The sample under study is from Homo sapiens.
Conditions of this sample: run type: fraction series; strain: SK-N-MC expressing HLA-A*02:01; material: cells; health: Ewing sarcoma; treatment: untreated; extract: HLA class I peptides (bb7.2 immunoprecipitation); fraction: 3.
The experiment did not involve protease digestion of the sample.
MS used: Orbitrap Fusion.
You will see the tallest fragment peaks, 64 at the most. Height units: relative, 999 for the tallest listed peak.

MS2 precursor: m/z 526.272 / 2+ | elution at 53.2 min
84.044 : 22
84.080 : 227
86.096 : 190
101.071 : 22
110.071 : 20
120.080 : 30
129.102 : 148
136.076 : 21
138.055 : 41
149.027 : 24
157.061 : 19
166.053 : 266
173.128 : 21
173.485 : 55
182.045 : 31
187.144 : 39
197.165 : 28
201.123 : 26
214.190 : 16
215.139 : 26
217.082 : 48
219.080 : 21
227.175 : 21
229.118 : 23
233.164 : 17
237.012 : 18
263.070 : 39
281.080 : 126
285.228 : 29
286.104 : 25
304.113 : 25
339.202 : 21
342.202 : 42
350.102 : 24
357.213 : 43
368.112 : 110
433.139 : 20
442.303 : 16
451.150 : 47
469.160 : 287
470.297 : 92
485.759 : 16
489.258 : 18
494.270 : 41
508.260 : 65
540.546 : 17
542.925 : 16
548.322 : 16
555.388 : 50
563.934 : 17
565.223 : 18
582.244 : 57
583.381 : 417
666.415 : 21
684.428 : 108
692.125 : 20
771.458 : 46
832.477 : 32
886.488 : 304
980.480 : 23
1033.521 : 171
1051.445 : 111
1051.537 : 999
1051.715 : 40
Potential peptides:
1. KLDLITSDM(ox): confident, 99%
Modified residues: oxidation on M9 | Formula: C44H78N10O17S | Matched intensity: 76% | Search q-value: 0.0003 | From protein: Discoidin, CUB and LCCL domain-containing protein 1 (DCBLD1, Q8N8Z6) | Neutral mass: 1050.529 Da
Assignments:
84.044 : 22 = ?
84.080 : 227 = imm. K-NH3
86.096 : 190 = imm. L/I
101.071 : 22 = ?
110.071 : 20 = ?
120.080 : 30 = ?
129.102 : 148 = ?
136.076 : 21 = ?
138.055 : 41 = ?
149.027 : 24 = ?
157.061 : 19 = ?
166.053 : 266 = y1
173.128 : 21 = ?
173.485 : 55 = ?
182.045 : 31 = ?
187.144 : 39 = internal-IT-CO
197.165 : 28 = ?
201.123 : 26 = internal-LD-CO
214.190 : 16 = a2
215.139 : 26 = internal-IT
217.082 : 48 = y2-CH4SO
219.080 : 21 = ?
227.175 : 21 = internal-LI
229.118 : 23 = internal-LD
233.164 : 17 = ?
237.012 : 18 = ?
263.070 : 39 = y2-H2O
281.080 : 126 = y2
285.228 : 29 = ?
286.104 : 25 = ?
304.113 : 25 = y3-CH4SO
339.202 : 21 = b3-H2O
342.202 : 42 = internal-LDL
350.102 : 24 = y3-H2O
357.213 : 43 = b3
368.112 : 110 = y3
433.139 : 20 = ?
442.303 : 16 = a4
451.150 : 47 = y4-H2O
469.160 : 287 = y4
470.297 : 92 = b4
485.759 : 16 = ?
489.258 : 18 = ?
494.270 : 41 = parent-CH4SO(2+)
508.260 : 65 = ?
540.546 : 17 = ?
542.925 : 16 = ?
548.322 : 16 = ?
555.388 : 50 = a5
563.934 : 17 = ?
565.223 : 18 = ?
582.244 : 57 = y5
583.381 : 417 = b5
666.415 : 21 = b6-H2O
684.428 : 108 = b6
692.125 : 20 = ?
771.458 : 46 = b7
832.477 : 32 = ?
886.488 : 304 = b8
980.480 : 23 = ?
1033.521 : 171 = ?
1051.445 : 111 = ?
1051.537 : 999 = parent
1051.715 : 40 = ?